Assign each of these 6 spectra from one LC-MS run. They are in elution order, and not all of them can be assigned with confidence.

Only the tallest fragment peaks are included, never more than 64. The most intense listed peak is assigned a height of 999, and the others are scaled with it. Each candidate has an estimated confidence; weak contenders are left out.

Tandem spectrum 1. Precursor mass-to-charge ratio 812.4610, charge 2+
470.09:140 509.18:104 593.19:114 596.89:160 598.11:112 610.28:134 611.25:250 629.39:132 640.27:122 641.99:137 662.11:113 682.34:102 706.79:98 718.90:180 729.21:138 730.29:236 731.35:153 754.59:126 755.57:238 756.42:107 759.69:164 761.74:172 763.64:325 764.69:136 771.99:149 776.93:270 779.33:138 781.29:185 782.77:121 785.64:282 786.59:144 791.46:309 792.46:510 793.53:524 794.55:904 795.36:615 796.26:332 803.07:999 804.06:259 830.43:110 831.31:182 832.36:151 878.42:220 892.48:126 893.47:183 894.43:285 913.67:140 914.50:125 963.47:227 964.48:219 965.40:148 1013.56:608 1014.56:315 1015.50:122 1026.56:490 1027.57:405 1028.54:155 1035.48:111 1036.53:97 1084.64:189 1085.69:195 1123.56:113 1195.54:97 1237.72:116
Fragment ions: 803.07 [precursor-H2O++] | 794.55 [b8] | 1027.57 [y9] | 755.57 [y14++] | 1028.54 [y9 iso1] | 629.39 [y5]
Match: LPADQAPTSILIQQK selected as M+1 - long shot
Neutral mass: 1622.907 Da (M+1 peak)

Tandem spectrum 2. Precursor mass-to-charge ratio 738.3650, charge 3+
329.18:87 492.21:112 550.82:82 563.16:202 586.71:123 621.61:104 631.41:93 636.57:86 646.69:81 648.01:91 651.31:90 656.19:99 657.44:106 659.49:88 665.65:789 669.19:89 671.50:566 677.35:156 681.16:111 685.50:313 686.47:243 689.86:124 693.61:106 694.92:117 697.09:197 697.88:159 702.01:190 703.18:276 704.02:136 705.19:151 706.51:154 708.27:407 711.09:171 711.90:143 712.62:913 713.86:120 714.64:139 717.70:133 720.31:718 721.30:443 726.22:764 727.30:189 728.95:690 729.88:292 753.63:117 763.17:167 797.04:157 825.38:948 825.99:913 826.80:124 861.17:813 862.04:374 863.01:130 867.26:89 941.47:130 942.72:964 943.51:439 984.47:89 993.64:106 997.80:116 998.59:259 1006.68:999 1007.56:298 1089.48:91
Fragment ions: 1006.68 [y17++] | 942.72 [y16++] | 825.38 [y14++] | 861.17 [y15++] | 671.50 [y17+++] | 563.16 [b5] | 797.04 [y13++] | 492.21 [b4] | 329.18 [b3] | 550.82 [y9++ or y14+++]
Match: AEQYAGEYEAQDKELVQLK selected as M+1 - near certain
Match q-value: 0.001
Neutral mass: 2212.073 Da (M+1 peak)

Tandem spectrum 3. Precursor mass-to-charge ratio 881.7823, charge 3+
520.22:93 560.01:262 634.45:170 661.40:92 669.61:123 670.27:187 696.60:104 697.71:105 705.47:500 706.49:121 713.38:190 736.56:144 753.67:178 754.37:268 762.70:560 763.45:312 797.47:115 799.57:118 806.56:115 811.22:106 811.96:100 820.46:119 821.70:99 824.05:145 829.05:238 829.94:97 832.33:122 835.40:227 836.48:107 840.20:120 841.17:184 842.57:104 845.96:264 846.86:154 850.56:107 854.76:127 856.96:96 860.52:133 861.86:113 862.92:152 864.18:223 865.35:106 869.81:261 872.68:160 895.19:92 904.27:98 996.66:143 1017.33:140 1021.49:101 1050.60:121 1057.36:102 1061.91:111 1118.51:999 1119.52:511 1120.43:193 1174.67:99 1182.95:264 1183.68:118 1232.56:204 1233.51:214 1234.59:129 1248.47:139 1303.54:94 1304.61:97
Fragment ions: 1118.51 [y10] | 762.70 [b15++] | 1119.52 [y10 iso1] | 705.47 [b14++] | 835.40 [y7] | 1232.56 [y11] | 634.45 [b12++] | 824.05 [y16++] | 797.47 [b7] | 836.48 [y7 iso1] | 1021.49 [y9] | 1303.54 [y12] | 520.22 [y4]
Match: NFGHIDIVVSNAAANPSVDSILEMK selected as M+2 - very likely
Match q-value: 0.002
Neutral mass: 2642.325 Da (M+2 peak)

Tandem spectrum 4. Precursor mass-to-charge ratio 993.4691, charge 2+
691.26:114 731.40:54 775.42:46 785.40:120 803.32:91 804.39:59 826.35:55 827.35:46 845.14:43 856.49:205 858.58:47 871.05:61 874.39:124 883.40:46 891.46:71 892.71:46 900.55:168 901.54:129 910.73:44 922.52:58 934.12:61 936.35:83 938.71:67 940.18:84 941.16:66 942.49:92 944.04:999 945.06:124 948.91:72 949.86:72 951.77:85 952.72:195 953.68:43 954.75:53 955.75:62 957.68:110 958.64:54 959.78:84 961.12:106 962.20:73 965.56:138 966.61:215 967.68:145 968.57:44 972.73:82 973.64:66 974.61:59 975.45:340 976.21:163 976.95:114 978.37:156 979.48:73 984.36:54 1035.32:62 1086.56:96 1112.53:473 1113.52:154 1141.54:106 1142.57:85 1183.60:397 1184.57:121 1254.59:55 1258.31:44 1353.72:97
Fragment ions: 978.37 [y10] | 874.39 [y9-NH3] | 691.26 [y7] | 1141.54 [y11] | 1142.57 [y11 iso1] | 891.46 [y9] | 871.05 [y16++] | 1254.59 [y12] | 826.35 [b7-H2O] | 731.40 [b6]
Match: EDMLNQLYSSISGQSNAK selected as M+1 - very likely
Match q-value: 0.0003
Neutral mass: 1984.924 Da (M+1 peak)

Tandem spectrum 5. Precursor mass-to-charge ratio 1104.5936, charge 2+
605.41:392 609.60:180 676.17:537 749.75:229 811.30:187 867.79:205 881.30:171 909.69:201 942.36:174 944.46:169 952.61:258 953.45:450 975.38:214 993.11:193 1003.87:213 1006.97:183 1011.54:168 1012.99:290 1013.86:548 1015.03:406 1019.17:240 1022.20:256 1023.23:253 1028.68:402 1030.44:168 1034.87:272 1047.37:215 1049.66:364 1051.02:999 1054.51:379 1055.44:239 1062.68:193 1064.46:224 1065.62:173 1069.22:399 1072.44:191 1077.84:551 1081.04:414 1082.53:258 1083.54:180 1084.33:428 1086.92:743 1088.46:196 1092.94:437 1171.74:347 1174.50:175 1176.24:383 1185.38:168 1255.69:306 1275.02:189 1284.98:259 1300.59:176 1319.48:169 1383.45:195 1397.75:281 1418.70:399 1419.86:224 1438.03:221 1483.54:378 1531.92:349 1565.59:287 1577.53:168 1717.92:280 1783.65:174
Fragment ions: 676.17 [y6] | 1418.70 [b13] | 605.41 [y5] | 1483.54 [y13] | 1531.92 [b14] | 1255.69 [b12] | 1717.92 [b16] | 952.61 [y8] | 1064.46 [y9-NH3] | 1419.86 [b13 iso1] | 811.30 [b8] | 1065.62 [y9-NH3 iso1]
Match: LILLASLSDSLEYLADSVER selected as M+1 - near certain
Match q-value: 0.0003
Neutral mass: 2207.173 Da (M+1 peak)

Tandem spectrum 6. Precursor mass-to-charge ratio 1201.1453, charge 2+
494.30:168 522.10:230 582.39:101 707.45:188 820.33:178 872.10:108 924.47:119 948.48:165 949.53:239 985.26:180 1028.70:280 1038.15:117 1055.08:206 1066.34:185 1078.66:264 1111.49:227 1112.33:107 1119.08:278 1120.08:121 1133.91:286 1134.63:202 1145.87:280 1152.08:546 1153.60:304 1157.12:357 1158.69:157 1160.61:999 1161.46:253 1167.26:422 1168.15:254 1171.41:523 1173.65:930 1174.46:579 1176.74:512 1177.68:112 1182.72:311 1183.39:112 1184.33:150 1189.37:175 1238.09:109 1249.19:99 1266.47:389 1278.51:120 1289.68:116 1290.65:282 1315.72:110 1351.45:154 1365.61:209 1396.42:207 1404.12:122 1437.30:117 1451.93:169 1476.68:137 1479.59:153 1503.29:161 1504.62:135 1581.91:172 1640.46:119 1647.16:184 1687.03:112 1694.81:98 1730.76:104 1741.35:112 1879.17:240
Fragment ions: 1176.74 [y11] | 1157.12 [y22++] | 1028.70 [y19++] | 1879.17 [b19] | 522.10 [y4] | 1111.49 [b11] | 707.45 [y6] | 820.33 [y7] | 948.48 [y9] | 1158.69 [y11-H2O] | 1289.68 [y12] | 1177.68 [y11 iso1] | 1112.33 [b11 iso1]
Match: SGLSPQTLLDVLDLGAIANPMFK selected as M+1 - toss-up
Neutral mass: 2400.276 Da (M+1 peak)

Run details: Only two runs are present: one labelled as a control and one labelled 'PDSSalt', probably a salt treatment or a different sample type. The digest was prepared with trypsin. Fragmentation: CID. Fragments were measured at unit resolution, so match them within 0.5 m/z.